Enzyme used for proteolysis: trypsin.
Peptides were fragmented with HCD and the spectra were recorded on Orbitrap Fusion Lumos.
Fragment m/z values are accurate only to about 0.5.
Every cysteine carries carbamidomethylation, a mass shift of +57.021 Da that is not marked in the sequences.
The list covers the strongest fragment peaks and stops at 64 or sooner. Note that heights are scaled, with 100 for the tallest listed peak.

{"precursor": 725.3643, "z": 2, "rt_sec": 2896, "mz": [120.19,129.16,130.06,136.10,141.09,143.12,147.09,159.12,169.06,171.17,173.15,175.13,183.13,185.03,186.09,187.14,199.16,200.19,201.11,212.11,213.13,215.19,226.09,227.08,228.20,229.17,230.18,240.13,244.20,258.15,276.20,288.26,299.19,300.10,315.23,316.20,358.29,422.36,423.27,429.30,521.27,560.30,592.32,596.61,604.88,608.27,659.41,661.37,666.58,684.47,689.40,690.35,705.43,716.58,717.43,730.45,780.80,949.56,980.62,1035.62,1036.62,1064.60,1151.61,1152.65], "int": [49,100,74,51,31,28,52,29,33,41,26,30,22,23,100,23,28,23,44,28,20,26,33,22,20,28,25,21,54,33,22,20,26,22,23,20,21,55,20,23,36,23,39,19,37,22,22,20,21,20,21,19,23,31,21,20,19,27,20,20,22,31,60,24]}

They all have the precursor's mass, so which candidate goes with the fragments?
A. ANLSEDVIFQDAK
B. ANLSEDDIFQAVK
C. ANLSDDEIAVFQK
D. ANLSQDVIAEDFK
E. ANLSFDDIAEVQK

Choose C, ANLSDDEIAVFQK. Matched b and y ion counts: 7 for A, 8 for B, 11 for C, 6 for D and 6 for E.

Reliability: 0.99
Peak annotations:
- 147.09: y1 +K
- 422.36: y3 +FQ
- 521.27: y4 +V
- 592.32: y5 +A
- 705.43: y6 +I
- 949.56: y8 +DE
- 1064.60: y9 +D
- 1151.61: y10 +S
- 186.09: b2 +AN
- 299.19: b3 +L
- 129.16: y1-H2O
- 258.15: y2-NH3
- 169.06: b2-NH3
- 358.29: a4
- 716.58: p-H2O 2+
- 120.19: Imm-F
- 423.27: y3 M+1
- 1152.65: y10 M+1